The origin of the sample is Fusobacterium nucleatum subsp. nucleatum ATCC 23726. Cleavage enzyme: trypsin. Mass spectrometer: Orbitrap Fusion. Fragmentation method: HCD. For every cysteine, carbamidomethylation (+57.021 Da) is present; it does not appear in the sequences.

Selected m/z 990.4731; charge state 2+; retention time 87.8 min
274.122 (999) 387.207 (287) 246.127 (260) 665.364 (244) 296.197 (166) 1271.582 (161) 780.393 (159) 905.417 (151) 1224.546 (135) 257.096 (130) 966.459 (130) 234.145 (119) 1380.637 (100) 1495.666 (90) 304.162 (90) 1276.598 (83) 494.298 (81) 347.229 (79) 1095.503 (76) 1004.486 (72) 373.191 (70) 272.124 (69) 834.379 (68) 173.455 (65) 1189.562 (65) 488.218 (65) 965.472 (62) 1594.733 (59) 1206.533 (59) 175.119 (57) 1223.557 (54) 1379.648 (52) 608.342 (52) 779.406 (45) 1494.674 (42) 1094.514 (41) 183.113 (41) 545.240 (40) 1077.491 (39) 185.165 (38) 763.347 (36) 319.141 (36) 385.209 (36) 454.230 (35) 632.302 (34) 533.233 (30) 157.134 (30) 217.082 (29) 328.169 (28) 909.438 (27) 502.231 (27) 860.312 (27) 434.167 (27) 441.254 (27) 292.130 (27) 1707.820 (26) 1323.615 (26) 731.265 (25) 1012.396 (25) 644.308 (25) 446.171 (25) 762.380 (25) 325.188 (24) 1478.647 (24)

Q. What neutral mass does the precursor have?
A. The value is 1978.932 Da, the product of (m/z − 1.00728) and 2.

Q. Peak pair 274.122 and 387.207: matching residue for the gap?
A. Between the peaks lies a gap of 113.085, matching leucine or isoleucine (L/I), for which the residue mass is 113.084.

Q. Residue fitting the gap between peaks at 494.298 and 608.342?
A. The match is asparagine (N): gap 114.044, residue mass 114.043.

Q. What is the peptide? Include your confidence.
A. ICIVDGVEEGENGNFLSK 0.99

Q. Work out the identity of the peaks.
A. 234.145 -> y2, 347.229 -> y3, 494.298 -> y4, 608.342 -> y5, 665.364 -> y6, 779.406 -> y7, 965.472 -> y9, 1094.514 -> y10, 1223.557 -> y11, 1379.648 -> y13, 1494.674 -> y14, 274.122 -> b2, 387.207 -> b3, 762.380 -> y7-NH3, 1077.491 -> y10-NH3, 1206.533 -> y11-NH3, 246.127 -> a2, 272.124 -> internal VDG, 319.141 -> internal GNF, 373.191 -> internal CIV, 385.209 -> internal IVDG, 488.218 -> internal CIVD

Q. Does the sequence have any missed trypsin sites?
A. The peptide contains none.

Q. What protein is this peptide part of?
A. Metallo-beta-lactamase domain protein (fprA, D5RFV7), residues 46 to 63.

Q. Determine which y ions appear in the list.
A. y2, y3, y4, y5, y6, y7, y9, y10, y11, y13 and y14.